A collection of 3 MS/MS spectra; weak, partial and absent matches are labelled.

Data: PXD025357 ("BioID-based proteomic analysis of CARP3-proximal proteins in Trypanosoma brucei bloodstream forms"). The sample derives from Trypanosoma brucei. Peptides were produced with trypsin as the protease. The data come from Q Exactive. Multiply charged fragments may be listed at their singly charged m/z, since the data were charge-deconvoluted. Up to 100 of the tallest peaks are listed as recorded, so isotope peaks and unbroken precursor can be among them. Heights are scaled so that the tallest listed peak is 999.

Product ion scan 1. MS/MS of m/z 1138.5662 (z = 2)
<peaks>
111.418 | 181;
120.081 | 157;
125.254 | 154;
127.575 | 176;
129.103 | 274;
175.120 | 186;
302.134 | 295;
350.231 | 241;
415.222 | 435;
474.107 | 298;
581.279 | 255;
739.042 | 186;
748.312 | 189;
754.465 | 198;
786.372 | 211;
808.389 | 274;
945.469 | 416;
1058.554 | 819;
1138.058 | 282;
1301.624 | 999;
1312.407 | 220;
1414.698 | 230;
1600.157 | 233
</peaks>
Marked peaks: no assignments
Sequence: none found

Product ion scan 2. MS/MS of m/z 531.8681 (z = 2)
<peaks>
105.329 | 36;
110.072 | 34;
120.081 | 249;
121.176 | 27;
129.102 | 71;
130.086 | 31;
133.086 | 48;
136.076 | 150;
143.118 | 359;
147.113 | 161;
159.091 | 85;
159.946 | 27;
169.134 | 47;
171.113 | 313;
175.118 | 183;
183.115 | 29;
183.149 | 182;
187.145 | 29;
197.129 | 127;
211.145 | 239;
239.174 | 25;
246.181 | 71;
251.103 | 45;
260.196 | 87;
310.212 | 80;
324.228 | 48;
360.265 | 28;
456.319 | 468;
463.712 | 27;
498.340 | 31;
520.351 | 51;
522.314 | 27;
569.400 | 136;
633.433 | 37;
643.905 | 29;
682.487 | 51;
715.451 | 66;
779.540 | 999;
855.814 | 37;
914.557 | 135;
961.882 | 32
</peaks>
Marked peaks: 129.102 = y1-H2O, 130.086 = y1-NH3, 143.118 = a2, 147.113 = y1, 169.134 = int PV-CO, 171.113 = b2, 183.149 = int LP-CO, 197.129 = int PV, 211.145 = int LP, 260.196 = y2, 310.212 = int LPV, 324.228 = int ILP, 456.319 = y4, 520.351 = int PLLPV, 569.400 = y5, 633.433 = int PLLPVI, 682.487 = y6, 779.540 = y7
Sequence: GILPLLPVIK
Posterior probability: 0.99
Molecular formula: C53H95N11O11
Calculated mass: 1061.7213 Da
Explained intensity: 71%
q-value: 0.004

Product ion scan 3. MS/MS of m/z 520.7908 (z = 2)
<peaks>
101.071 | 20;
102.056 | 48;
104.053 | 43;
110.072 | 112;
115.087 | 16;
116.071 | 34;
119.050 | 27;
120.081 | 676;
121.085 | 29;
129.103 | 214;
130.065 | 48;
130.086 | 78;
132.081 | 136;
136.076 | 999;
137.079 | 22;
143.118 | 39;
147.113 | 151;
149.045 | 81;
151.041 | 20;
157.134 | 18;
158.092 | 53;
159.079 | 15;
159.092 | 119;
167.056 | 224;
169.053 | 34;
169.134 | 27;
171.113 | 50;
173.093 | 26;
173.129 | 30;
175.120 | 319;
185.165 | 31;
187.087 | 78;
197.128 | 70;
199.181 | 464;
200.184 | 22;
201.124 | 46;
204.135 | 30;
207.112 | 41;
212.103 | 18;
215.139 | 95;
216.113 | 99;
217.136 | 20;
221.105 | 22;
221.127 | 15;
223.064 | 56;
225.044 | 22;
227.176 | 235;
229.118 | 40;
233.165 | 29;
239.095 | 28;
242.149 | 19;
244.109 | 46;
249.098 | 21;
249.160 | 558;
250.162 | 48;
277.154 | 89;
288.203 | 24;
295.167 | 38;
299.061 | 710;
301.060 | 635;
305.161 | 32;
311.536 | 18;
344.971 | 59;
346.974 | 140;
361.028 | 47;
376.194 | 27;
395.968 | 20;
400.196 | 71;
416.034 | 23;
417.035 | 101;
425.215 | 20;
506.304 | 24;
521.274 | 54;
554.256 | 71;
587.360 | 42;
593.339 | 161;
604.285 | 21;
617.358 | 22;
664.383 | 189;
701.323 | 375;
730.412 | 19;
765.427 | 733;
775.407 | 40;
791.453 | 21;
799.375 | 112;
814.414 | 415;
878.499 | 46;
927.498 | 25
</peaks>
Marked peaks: 102.056 = Imm-E, 120.081 = Imm-F, 121.085 = Imm-F iso1, 136.076 = Imm-Y, 137.079 = Imm-Y iso1, 158.092 = y1-NH3, 175.120 = y1, 199.181 = a2, 200.184 = a2 iso1, 227.176 = b2, 425.215 = y3, 554.256 = y4, 701.323 = y5, 814.414 = y6, 927.498 = y7
Sequence: LLIFEYSR
Posterior probability: 0.85
Other candidates: none of these, 0.15
Molecular formula: C50H77N11O13
Calculated mass: 1039.5702 Da
Explained intensity: 37%
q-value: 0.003